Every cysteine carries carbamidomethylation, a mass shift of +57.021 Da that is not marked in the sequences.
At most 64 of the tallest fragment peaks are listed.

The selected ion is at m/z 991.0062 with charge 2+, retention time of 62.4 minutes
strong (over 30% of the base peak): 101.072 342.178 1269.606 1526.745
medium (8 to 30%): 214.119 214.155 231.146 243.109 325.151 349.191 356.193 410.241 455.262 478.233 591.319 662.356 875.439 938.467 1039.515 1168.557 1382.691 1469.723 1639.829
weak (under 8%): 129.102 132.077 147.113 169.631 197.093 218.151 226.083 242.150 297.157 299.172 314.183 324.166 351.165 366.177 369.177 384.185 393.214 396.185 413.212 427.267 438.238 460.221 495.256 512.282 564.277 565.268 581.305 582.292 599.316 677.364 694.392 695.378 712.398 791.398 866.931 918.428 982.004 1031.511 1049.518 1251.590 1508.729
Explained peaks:
- y1 +K, 147.113
- y2 +A, 218.151
- y3 +M, 349.191
- y4 +E, 478.233
- y5 +I, 591.319
- y6 +A, 662.356
- y7 +E, 791.398
- y8 +F, 938.467
- y9 +T, 1039.515
- y10 +E, 1168.557
- y11 +T, 1269.606
- y12 +L, 1382.691
- y13 +S, 1469.723
- y14 +G, 1526.745
- y15 +I, 1639.829
- b2 +VN, 214.119
- b3 +Q, 342.178
- b4 +I, 455.262
- b5 +G, 512.282
- b6 +S, 599.316
- b7 +L, 712.398
- y1-18, 129.102
- y4-18, 460.221
- y11-18, 1251.590
- y14-18, 1508.729
- y16-18^2, 875.439
- b2-17, 197.093
- b3-18, 324.166
- b3-17, 325.151
- b4-17, 438.238
- b5-17, 495.256
- b6-18, 581.305
- b6-17, 582.292
- b7-18, 694.392
- b7-17, 695.378
- a3, 314.183
- a4, 427.267
- parent-18^2, 982.004
- int QI-28, 214.155
- int QI, 242.150
- int NQ, 243.109
- int QIG, 299.172
- int NQI, 356.193
- int NQIG, 413.212
- imm(Q), 101.072
Sequence: VNQIGSLTETFEAIEMAK
Estimated confidence: 99%
Other candidates: none close
Modified residues: none | Formula: C86H141N21O30S | Share of listed intensity explained: 90% | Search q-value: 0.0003 | Order taken from the database: V1-N2

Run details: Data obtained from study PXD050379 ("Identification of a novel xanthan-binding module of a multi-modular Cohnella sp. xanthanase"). Source species: Cohnella sp. Sample details: strain: 56 VKM B-36720; genome: JAZDQE000000000; material: culture supernatant (secretome); extract: in-gel tryptic digest. Digestion was done with trypsin. The measurements used Q Exactive HF as the mass spectrometer and HCD for fragmentation.